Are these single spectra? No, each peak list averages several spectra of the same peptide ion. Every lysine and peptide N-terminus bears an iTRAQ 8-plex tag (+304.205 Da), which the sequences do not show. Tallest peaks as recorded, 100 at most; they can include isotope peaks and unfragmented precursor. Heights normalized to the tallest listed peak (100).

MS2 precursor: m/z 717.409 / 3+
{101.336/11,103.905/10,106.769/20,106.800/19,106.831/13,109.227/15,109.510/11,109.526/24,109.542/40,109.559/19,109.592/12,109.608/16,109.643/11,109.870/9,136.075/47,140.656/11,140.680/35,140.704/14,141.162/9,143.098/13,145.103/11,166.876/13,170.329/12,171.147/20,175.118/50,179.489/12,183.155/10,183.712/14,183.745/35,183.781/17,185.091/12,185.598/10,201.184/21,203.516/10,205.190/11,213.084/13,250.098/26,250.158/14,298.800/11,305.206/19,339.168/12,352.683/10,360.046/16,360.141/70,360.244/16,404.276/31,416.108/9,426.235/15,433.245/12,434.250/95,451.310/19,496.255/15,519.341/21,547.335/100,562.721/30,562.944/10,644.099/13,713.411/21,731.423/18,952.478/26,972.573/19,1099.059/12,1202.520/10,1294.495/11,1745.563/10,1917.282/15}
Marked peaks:
547.335,b2
434.250,b1
175.118,y1
136.075,immonium Y
952.478,y8
519.341,a2
713.411,b4-H2O
972.573,b6
305.206,tag ion
731.423,b4
426.235,int PSLQ
496.255,y4
Proposed peptide: EIPSLQLINQTLSYAR
Est. probability: 90%
Modified residues: only the fixed ones; Chemical formula: C89[13C]7H160N25[15N]O29; Calculated mass: 2149.2050 Da; Matched intensity: 34%; Bonds covered: 7 of 15; Organism: Arabidopsis thaliana; Residues whose order the peaks leave open: P3-S4, L5-Q6, N9-L12, S13-A15

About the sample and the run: The origin of the sample is Arabidopsis thaliana. MS2 fragmentation method: HCD.